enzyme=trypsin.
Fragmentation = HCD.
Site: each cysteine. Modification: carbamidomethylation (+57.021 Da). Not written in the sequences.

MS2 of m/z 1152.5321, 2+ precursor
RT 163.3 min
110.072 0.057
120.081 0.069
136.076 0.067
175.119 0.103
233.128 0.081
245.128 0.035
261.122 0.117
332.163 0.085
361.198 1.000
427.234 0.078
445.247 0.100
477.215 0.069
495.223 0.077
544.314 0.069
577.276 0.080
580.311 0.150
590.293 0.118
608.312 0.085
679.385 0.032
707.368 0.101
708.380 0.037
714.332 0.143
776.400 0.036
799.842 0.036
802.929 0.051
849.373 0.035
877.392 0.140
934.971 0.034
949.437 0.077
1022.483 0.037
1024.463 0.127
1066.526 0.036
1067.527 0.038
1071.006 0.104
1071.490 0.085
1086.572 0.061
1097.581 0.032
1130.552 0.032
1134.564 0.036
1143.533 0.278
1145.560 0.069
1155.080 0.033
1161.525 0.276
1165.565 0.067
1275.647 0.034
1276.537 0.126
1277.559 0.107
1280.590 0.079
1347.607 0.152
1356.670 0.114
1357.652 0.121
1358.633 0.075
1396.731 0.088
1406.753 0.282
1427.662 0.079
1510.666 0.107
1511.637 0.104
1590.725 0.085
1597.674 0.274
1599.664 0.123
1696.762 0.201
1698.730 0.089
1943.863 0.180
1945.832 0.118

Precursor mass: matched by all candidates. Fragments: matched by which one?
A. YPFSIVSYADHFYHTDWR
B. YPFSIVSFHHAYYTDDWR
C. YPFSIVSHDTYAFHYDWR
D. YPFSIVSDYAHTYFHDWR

Answer A: YPFSIVSYADHFYHTDWR.

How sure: very strong, 99%
Fragment matches: [(110.07, "imm. H"), (120.08, "imm. F"), (136.08, "imm. Y"), (175.12, "y_1"), (233.13, "a_2"), (245.13, "internal PF"), (261.12, "b_2"), (332.16, "internal PFS"), (361.20, "y_2"), (445.25, "internal PFSI"), (477.22, "b_4-H2O"), (495.22, "b_4"), (544.31, "internal PFSIV"), (577.28, "y_4"), (580.31, "a_5"), (590.29, "b_5-H2O"), (608.31, "b_5"), (679.39, "a_6"), (707.37, "b_6"), (714.33, "y_5"), (776.40, "b_7-H2O"), (877.39, "y_6"), (1022.48, "y_16++"), (1024.46, "y_7"), (1071.01, "y_17++"), (1143.53, "b_10"), (1161.53, "y_8"), (1276.54, "y_9"), (1280.59, "b_11"), (1347.61, "y_10"), (1427.66, "b_12"), (1510.67, "y_11"), (1590.73, "b_13"), (1597.67, "y_12"), (1696.76, "y_13"), (1943.86, "b_16")]